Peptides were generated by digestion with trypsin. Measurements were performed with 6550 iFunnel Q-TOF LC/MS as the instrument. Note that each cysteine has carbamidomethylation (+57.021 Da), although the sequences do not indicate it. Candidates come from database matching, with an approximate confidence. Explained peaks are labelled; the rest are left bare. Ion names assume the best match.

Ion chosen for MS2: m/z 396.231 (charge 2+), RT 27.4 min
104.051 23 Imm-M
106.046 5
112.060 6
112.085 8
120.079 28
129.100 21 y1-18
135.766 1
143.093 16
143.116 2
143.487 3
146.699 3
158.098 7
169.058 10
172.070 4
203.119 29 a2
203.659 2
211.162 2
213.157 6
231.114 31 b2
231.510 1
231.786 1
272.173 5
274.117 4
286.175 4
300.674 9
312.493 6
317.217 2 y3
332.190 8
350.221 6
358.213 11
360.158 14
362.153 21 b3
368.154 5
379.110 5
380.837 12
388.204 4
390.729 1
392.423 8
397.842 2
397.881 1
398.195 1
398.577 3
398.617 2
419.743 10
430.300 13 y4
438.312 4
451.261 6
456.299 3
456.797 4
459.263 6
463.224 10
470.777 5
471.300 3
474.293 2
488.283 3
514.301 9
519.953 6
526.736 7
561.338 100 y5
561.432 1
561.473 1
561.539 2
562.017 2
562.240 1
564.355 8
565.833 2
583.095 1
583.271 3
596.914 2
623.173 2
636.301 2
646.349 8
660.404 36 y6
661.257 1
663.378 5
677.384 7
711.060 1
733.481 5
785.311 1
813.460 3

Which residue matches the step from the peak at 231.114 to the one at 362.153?
The peaks are 131.039 apart, matching methionine (M) with residue mass 131.040.

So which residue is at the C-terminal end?
Lysine (K).

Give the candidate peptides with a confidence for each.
{"MVMLGLK": 0.95}

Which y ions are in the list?
y3, y4, y5 and y6.

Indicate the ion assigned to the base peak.
You are looking at y5 at m/z 561.338, which corresponds to the last 5 residues (MLGLK), charge 1+.

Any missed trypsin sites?
Missed cleavages: none.

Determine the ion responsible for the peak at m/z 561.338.
The peak at m/z 561.338 belongs to y5, i.e. the last 5 residues (MLGLK), charge 1+.